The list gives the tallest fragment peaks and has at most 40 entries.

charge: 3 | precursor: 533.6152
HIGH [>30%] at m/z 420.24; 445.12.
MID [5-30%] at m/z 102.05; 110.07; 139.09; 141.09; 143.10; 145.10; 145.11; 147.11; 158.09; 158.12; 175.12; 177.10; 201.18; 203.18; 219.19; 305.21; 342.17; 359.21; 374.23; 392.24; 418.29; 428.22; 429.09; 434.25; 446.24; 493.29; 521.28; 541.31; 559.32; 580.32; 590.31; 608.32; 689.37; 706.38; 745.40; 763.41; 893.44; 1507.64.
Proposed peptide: [iTRAQ8plex]-SESVEGFLSPSR, 99%
Modified residues: an iTRAQ 8-plex tag on the N-terminus | Molecular formula: C62[13C]7H111N18[15N]O24 | Theoretical neutral mass: 1597.8255 Da | Protein: Calmodulin-regulated spectrin-associated protein 2 (Camsap2, D4AEC2) | Position in protein: 1292-1303 | Neutral mass: 1597.824 Da | Residues whose order the peaks leave open: V4-E5, P10-S11
Fragment annotation:
mz,ion
102.05,immonium E
158.09,y1-NH3
175.12,y1
305.21,intact tag
342.17,y3-NH3
359.21,y3
392.24,b1
428.22,y4-H2O
446.24,y4
493.29,a2
521.28,b2
541.31,y5-H2O
559.32,y5
580.32,a3
590.31,b3-H2O
608.32,b3
689.37,b4-H2O
706.38,y6
745.40,y7-H2O
763.41,y7
893.44,b6

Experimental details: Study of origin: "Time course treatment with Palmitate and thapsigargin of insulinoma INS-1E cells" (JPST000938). Source organism: Rattus rattus. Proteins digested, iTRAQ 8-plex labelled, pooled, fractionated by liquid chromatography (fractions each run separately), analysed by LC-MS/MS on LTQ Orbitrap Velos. Experimental condition: material: INS-1E insulinoma cells; strain: INS-1E. The digesting enzyme was trypsin. Spectra from LTQ Orbitrap Velos, fragmentation method HCD.